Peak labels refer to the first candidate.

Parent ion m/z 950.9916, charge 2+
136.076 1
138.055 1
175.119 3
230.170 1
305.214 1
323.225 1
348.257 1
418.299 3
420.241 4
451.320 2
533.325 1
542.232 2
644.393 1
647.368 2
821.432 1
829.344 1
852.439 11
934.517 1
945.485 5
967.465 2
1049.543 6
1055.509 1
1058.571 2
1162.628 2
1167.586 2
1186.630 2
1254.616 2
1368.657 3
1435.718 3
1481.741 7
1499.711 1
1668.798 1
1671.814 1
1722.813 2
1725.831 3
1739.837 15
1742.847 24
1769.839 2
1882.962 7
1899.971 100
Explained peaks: {"y1 +R": 175.12, "y7": 852.44, "y8 +D": 967.47, "y10 +SI": 1167.59, "y11 +S": 1254.62, "y12 +N": 1368.66, "y13 +L": 1481.74, "b1 +[TMTpro]-D": 420.24, "b2 +L": 533.33, "b3 +N": 647.37, "b5 +SS": 821.43, "b6 +I": 934.52, "b7 +D": 1049.54, "b8 +L": 1162.63, "intact tag": 305.21}
Sequence: [TMTpro]-DLNSSIDLQSFMAR
Confidence: 99%
Could also be: n/a
Molecular formula: C75[13C]7H134N20[15N]2O27S
Explained intensity: 21%
Bonds covered: 9 of 13
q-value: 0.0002
From protein: Ras/Rap GTPase-activating protein SynGAP (Syngap1, Q9QUH6)
Residues: 762-775
Looks chimeric with: [TMTpro]-LPEADDIQYPSM[Oxidation]LLLTADHDDR (3+, m/z 950.14): y4 542.23, b3 644.39, y7 829.34, b6 945.49, y9 1055.51, b7 1058.57, b8 1186.63, y13 1499.71

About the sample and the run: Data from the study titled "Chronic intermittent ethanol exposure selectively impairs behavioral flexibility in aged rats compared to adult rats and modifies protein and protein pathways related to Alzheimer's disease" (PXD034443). Derived from Rattus norvegicus. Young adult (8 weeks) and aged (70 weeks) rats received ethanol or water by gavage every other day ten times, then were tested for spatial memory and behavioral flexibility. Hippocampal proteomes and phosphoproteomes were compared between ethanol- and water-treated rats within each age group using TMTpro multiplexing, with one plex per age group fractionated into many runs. The sample: material: hippocampus; time: aged (70 weeks old at start); tmt mix: ethanol gavage and water gavage rats; fraction: 17. Digested with trypsin. The instrument used was Q Exactive HF.